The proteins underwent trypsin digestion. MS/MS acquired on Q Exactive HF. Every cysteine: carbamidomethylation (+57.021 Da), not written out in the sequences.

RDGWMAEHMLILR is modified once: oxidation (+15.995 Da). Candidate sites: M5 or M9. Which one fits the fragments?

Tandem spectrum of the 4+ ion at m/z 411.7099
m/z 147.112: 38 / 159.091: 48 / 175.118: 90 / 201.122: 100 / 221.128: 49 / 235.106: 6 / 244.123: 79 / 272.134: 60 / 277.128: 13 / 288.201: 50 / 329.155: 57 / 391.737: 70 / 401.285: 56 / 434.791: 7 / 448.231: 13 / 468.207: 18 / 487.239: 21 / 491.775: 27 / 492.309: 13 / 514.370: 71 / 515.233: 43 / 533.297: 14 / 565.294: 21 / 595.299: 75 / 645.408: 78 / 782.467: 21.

The site is M5, and the peptide is written RDGWM[+15.9949]AEHMLILR. Ion evidence (y6^2 at 391.737, y8^2 at 491.775 and y5 at 645.408) fits M5, not M9.

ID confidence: 99%
Assignments: 175.118 is y1, 645.408 is y5, 514.370 is y4, 391.737 is y6^2, 272.134 is b2, 329.155 is b3, 401.285 is y3, 288.201 is y2, 159.091 is Imm-W, 515.233 is b4, 491.775 is y8^2, 782.467 is y6, 487.239 is a4, 565.294 is y9^2, 533.297 is y9-64^2